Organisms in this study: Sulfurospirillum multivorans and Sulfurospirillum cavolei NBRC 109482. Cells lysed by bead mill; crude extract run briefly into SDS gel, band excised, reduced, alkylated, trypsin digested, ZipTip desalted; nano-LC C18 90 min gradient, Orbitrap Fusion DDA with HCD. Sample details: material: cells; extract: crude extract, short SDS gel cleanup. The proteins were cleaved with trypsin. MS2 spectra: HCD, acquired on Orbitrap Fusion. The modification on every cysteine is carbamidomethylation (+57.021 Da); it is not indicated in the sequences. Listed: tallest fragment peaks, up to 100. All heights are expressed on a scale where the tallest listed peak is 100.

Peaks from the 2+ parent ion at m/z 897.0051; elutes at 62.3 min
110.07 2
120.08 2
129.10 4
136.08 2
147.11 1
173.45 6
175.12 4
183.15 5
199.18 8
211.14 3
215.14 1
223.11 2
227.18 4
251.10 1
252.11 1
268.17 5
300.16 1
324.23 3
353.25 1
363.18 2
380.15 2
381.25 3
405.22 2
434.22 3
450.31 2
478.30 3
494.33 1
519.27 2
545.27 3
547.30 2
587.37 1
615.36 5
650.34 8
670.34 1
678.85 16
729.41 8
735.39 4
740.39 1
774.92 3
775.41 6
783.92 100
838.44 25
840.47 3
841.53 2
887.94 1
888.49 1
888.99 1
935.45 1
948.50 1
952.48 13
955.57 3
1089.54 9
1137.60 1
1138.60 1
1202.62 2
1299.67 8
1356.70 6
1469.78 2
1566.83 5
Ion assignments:
110.07  H immonium
175.12  y1
183.15  IP-CO internal
199.18  a2
211.14  IP internal
227.18  b2
252.11  HN internal
268.17  PLG internal
324.23  b3
363.18  y3
381.25  IPLG internal
405.22  GPLH internal
434.22  y4
478.30  PLGPL internal
494.33  b5
545.27  y10 2+
547.30  y5
615.36  PLGPLH internal
650.34  y12 2+
670.34  y13-NH3 2+
678.85  y13 2+
735.39  y14 2+
775.41  y15-NH3 2+
783.92  y15 2+
838.44  y8
840.47  y16 2+
841.53  b8
888.49  prec-NH3 2+
888.99  prec-NH3 2+ 13C
935.45  y9-NH3
952.48  y9
955.57  b9
1089.54  y10
1202.62  y11
1299.67  y12
1356.70  y13
1469.78  y14
1566.83  y15
Putative peptide: LIPLGPLHNPGHLAGMR
Reliability: confident
Modified residues: none
Formula: C81H133N25O19S
Calculated mass: 1791.9930 Da
Cleavages seen: 13 of 16
Protein match: Acetate kinase (ackA, A0AA86ALM5)
Taxon: Sulfurospirillum multivorans
Precursor neutral mass: 1791.996 Da
Order not fixed by the main ion series: P10-H12, G15-M16